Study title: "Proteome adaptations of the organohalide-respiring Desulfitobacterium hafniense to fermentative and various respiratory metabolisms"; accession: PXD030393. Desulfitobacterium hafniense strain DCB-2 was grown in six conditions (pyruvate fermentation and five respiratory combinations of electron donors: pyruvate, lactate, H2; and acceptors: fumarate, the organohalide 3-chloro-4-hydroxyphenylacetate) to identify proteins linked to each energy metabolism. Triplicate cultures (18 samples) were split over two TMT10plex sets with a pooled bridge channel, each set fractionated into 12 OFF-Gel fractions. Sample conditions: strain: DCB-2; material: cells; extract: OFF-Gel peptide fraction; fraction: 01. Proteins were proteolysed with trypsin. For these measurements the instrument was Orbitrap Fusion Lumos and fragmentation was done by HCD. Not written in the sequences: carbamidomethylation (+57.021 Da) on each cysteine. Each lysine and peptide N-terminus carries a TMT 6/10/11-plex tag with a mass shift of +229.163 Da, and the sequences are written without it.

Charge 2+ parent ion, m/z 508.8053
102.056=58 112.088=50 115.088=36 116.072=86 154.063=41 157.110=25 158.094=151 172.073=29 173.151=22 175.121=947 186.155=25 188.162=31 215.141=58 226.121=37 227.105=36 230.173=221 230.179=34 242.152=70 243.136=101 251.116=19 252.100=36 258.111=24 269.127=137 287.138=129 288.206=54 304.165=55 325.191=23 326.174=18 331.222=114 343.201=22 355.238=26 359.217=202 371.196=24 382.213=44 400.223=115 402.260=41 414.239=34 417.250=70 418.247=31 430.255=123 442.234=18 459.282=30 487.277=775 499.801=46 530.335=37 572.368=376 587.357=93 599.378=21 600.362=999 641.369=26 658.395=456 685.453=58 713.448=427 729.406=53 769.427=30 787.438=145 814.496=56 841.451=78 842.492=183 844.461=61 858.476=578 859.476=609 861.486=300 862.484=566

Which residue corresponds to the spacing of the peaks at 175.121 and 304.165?
Taking the difference yields 129.044, in agreement with glutamate (E), residue mass 129.043.

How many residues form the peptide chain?
Residue count: 7.

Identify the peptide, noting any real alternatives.
EAGILER
Probability: 0.99

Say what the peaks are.
102.06 is imm. E; 112.09 is imm. R-17; 157.11 is y1-18; 158.09 is y1-17; 175.12 is y1; 215.14 is internal-LE-28; 230.17 is tag ion; 242.15 is internal-AGI; 243.14 is internal-LE; 287.14 is y2-17; 304.17 is y2; 331.22 is a1; 355.24 is internal-AGIL; 359.22 is b1; 400.22 is y3-17; 402.26 is a2; 417.25 is y3; 430.26 is b2; 459.28 is a3; 487.28 is b3; 499.80 is precursor-18^2+; 530.34 is y4; 572.37 is a4; 587.36 is y5; 600.36 is b4; 641.37 is y6-17; 658.40 is y6; 685.45 is a5; 713.45 is b5; 814.50 is a6; 842.49 is b6

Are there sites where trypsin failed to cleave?
No site was missed.